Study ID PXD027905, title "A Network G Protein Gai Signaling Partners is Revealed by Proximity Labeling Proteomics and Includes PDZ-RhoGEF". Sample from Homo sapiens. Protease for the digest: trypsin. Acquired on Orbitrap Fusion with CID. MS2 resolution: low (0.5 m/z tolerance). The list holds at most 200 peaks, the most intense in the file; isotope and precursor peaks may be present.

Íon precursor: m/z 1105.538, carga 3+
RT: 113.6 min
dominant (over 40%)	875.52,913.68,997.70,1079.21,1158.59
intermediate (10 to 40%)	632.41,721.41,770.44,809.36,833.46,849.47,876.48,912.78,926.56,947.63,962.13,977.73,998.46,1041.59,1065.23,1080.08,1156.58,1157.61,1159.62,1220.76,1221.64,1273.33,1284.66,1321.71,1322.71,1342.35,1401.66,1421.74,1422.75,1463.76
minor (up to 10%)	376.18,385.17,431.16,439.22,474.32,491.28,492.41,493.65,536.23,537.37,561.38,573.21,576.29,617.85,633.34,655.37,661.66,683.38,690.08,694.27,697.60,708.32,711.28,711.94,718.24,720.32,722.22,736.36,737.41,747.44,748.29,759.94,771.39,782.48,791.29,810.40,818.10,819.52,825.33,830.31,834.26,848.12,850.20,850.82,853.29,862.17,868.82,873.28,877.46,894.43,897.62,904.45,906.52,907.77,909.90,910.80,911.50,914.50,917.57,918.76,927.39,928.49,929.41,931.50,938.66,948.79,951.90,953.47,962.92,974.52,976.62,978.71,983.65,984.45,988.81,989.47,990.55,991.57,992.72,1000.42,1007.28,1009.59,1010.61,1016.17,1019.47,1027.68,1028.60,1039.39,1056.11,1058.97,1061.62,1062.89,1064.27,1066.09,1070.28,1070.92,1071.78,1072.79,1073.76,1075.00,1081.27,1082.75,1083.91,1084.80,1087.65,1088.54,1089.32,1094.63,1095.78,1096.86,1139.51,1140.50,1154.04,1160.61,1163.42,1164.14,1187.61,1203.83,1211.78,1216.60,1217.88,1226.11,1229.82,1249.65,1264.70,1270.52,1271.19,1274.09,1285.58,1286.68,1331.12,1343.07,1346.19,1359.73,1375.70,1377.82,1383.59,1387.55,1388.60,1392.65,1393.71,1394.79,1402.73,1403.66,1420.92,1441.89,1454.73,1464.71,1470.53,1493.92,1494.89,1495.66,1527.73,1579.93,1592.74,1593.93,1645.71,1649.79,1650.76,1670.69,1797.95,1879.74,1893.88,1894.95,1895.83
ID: (+229.16)-VYYDGTVEQHPFGEAAYPADGADAGQK(+229.16) 99%
Monoisotopic mass: 3313.5933 Da
Source protein: UPF0669 protein C6orf120 (C6orf120, Q7Z4R8)
Protein positions: 133-159
Precursor neutral mass: 3313.592 Da
Peak annotations: 1079.21 b17^2+, 1158.59 y10, 997.70 b16^2+, 875.52 y7, 1220.76 b20^2+, 1159.62 y10 isotope, 770.44 b4, 962.13 b15^2+, 1421.74 b10, 947.63 y17^2+, 1321.71 y11, 632.41 y4, 926.56 b14^2+, 809.36 b5-H2O, 876.48 y7 isotope, 1284.66 b9 or b22^2+, 1273.33 y23^2+, 1342.35 b23^2+, 833.46 b12^2+, 849.47 y23^3+, 1156.58 b8, 1157.61 b8 isotope, 1463.76 y13, 1322.71 y11 isotope, 1422.75 b10 isotope, 1027.68 b7, 810.40 b5-H2O isotope, 1392.65 y12, 1070.28 b17-H2O^2+, 561.38 y3, 1893.88 y17, 1009.59 b7-H2O, 990.55 y8, 747.44 y5, 1464.71 y13 isotope, 771.39 b4 isotope, 633.34 y4 isotope, 928.49 b6, 1061.62 y9, 1649.79 y15, 492.41 b2, 1028.60 b7 isotope, 1375.70 y12-NH3, 929.41 b6 isotope, 748.29 y5 isotope, 1894.95 y17 isotope, 1650.76 y15 isotope, 1016.17 y18^2+, 991.57 y8 isotope, 1010.61 b7-H2O isotope